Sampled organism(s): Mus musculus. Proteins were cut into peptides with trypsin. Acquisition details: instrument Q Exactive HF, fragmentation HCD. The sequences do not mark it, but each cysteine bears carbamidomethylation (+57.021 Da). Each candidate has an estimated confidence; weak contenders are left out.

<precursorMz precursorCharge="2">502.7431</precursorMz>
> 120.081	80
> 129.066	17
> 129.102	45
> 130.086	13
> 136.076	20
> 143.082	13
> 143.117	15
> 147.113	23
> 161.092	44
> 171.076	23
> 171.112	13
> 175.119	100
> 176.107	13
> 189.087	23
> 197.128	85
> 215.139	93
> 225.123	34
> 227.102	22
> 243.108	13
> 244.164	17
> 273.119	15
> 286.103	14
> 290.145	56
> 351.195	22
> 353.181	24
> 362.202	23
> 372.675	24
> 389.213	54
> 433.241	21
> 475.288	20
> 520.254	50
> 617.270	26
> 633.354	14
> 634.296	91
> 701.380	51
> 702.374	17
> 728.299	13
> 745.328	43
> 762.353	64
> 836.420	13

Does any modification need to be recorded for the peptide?
Nope.

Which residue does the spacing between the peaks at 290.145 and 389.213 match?
Observed difference: 99.068. Matching residue: valine (V). Residue mass: 99.068.

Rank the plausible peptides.
ELQNMVDR, 99%

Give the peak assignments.
y1 175.119, y2 290.145, y3 389.213, y4 520.254, y5 634.296, y6 762.353, y2-NH3 273.119, y5-NH3 617.270, y6-NH3 745.328, y6-H2O²⁺ 372.675, b2-H2O 225.123, b3-H2O 353.181, a2 215.139, QN internal 243.108

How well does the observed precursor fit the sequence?
The expected m/z is 502.7451, making the error -4.0 ppm.